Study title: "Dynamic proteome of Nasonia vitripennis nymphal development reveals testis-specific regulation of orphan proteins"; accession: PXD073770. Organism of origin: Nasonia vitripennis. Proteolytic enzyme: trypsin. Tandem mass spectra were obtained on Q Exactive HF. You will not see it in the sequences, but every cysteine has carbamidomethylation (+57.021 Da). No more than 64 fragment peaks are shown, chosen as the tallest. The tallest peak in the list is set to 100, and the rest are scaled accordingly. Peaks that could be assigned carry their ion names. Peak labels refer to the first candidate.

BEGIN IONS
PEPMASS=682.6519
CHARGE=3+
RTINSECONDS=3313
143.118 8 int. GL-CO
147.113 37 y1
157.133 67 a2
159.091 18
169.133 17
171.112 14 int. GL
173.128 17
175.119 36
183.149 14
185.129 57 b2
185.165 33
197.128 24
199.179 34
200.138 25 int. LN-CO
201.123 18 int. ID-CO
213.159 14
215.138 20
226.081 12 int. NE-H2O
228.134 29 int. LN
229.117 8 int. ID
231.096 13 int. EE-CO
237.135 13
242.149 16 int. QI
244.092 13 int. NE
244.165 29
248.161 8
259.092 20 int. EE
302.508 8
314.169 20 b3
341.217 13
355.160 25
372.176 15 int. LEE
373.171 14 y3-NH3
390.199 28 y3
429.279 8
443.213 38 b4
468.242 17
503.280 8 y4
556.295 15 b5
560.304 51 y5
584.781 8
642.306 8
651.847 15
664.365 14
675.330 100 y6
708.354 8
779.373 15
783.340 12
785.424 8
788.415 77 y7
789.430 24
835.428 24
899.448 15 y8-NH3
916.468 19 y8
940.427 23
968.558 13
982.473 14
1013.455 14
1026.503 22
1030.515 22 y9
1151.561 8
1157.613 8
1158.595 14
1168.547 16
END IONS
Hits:
1. ALEEIDGCQNQIDGLNEK (almost certain, 99%)
Modified residues: only the fixed ones
Elemental formula: C83H136N24O34S
Monoisotopic mass: 2044.9371 Da
Error: -1.6 ppm
Bonds covered: 12 of 17
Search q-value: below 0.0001
Residues the ladder does not order: A1-L2, D6-Q9, N16-E17